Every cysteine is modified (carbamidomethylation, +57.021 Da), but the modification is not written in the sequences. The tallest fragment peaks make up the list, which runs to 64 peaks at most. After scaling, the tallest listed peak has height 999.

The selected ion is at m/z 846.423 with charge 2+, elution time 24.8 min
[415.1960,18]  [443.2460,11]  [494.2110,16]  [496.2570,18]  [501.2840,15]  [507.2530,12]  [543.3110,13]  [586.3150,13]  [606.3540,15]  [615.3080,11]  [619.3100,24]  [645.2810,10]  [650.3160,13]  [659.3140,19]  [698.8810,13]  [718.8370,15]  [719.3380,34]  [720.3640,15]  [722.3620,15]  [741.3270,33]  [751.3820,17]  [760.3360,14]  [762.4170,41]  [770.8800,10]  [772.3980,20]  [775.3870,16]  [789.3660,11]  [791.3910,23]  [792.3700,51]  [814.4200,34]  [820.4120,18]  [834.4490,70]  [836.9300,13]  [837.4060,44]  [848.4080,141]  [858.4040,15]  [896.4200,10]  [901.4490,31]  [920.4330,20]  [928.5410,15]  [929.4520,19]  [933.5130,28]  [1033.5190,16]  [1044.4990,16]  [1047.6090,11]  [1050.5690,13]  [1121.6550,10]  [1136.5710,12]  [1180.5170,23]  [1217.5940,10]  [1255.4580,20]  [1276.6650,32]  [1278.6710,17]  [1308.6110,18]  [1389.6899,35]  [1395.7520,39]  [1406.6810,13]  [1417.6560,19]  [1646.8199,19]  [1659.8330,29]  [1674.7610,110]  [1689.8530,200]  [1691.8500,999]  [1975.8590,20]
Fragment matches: y(5) = 619.31; y(6) +T = 720.36; y(7) +A = 791.39; y(8) +E = 920.43; y(9) +L = 1033.52; y(11) +M[+15.9949]Q = 1308.61; y(12)^2+ +Q = 718.84; y(13)^2+ +L = 775.39; b(6) = 659.31; b(7) +L = 772.40; b(8) +E = 901.45; p-CH4SO^2+ = 814.42; p-H2O^2+ = 837.41
Candidate sequences:
1) AALQM[+15.9949]QLEATTDEVR: 0.90
Elemental formula: C69H118N20O27S
Calculated monoisotopic mass: 1690.8196 Da
Matched intensity: 11%
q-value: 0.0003
Neutral mass: 1690.831 Da
Stretches of unproven order: M5-Q6, T11-R15

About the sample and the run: Source species: Phytophthora nicotianae. Sample details: material: zoospore flagella membrane fraction; time: zoospore stage; medium: V8 liquid medium, then 2% water agar for 7 days, zoospores released in water; extract: membrane-enriched (Mem-PER), SDS-PAGE gel band in-gel tryptic digest. The proteins had been digested by trypsin. Analysis was carried out on timsTOF Pro.